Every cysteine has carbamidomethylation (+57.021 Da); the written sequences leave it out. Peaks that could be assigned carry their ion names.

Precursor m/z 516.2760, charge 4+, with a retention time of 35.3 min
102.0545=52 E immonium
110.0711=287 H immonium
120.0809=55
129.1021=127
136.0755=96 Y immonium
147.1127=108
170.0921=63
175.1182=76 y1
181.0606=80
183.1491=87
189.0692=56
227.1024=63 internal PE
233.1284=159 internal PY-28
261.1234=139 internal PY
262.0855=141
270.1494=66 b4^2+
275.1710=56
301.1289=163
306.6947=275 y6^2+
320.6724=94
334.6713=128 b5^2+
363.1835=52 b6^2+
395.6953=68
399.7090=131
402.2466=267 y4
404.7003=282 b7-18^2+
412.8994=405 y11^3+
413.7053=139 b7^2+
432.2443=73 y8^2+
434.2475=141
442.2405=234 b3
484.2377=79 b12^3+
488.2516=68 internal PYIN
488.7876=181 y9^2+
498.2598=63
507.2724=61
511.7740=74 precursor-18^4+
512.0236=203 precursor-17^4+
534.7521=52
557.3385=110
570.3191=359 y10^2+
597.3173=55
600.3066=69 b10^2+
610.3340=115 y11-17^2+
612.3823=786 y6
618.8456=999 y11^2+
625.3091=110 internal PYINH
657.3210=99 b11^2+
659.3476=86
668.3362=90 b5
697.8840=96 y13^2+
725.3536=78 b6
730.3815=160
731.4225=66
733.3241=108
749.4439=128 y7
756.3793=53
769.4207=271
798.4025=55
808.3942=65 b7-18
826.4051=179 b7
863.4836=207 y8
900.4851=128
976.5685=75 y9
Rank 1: [Acetyl]-RKDPEGTPYINHPIGVAR (almost certain, 99%)
PTMs: acetylation on the N-terminus | Chemical formula: C91H144N28O27 | Calculated monoisotopic mass: 2061.0756 Da | Share of listed intensity explained: 72% | Backbone bonds with an ion: 12 of 17 | Source protein: Guanosine-3',5'-bis(diphosphate) 3'-pyrophosphohydrolase MESH1 (HDDC3, Q8N4P3) | Protein positions: 24-41 | Measured neutral mass: 2061.075 Da

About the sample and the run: The sample comes from Homo sapiens. Digest: trypsin. The experiment used HCD for fragmentation.